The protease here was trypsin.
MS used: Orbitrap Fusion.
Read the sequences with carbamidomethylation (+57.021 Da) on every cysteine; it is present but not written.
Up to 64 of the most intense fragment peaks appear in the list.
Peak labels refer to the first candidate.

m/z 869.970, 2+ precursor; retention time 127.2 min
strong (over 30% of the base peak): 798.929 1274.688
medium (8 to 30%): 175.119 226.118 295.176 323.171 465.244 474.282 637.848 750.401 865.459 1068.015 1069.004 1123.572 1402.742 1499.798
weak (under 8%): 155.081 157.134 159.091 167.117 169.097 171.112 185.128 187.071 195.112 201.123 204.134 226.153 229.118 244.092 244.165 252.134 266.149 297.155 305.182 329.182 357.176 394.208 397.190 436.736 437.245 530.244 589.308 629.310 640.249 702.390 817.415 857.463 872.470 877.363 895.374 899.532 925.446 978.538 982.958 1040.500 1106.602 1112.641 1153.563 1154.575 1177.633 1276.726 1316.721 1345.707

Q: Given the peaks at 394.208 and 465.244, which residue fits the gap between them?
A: The gap comes to 71.036. The residue that fits is alanine (A), residue mass 71.037.

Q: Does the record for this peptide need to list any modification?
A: No modifications to list.

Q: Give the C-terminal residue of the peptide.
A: Arginine (R)

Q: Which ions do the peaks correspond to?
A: 798.929 y(14)++ | 1274.688 y(10)+ | 323.171 int APPG | 1499.798 y(13)+ | 474.282 y(3)+ | 750.401 y(13)++ | 175.119 y(1)+ | 226.118 int PGA | 865.459 y(6)+ | 637.848 y(10)++ | 1402.742 y(12)+ | 465.244 b(6)+ | 978.538 y(7)+ | 169.097 int AP | 155.081 int PG | 297.155 int PAQ | 1106.602 y(8)+ | 266.149 int APP | 252.134 int PPG | 394.208 b(5)+ | 702.390 y(5)+ | 589.308 y(4)+ | 195.112 int PP | 229.118 int LD | 159.091 imm(W) | 167.117 int PP-CO | 1177.633 y(9)+ | 201.123 int LD-CO

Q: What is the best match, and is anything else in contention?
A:
#1 AAPPGAPAQLYLDWLR, probability 0.99

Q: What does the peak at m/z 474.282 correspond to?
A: m/z 474.282 corresponds to y(3)+, i.e. the last 3 residues (WLR), charge 1+.

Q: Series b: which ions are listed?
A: b5 and b6.

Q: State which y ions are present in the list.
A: y1, y3, y4, y5, y6, y7, y8, y9, y10, y12, y13 and y14.